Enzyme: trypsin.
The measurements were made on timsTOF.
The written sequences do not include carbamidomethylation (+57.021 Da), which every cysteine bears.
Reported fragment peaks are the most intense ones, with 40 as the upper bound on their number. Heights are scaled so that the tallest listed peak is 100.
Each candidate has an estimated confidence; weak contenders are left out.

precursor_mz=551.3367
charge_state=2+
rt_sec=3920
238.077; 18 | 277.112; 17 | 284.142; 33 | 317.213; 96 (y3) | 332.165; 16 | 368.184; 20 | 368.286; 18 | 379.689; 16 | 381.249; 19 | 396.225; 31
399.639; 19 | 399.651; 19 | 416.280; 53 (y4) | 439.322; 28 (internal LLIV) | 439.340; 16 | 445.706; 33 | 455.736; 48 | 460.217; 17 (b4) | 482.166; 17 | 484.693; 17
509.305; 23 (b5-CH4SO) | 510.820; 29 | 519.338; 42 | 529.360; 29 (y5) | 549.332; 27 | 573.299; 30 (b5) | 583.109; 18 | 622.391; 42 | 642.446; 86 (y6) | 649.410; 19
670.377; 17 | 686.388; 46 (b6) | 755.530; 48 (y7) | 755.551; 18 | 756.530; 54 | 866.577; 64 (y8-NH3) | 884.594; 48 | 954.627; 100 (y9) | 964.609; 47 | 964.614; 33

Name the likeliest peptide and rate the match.
M[+15.9949]AQLLIVLGK
Confidence: 99%
Other contenders: none found

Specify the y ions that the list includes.
y3, y4, y5, y6, y7 and y9.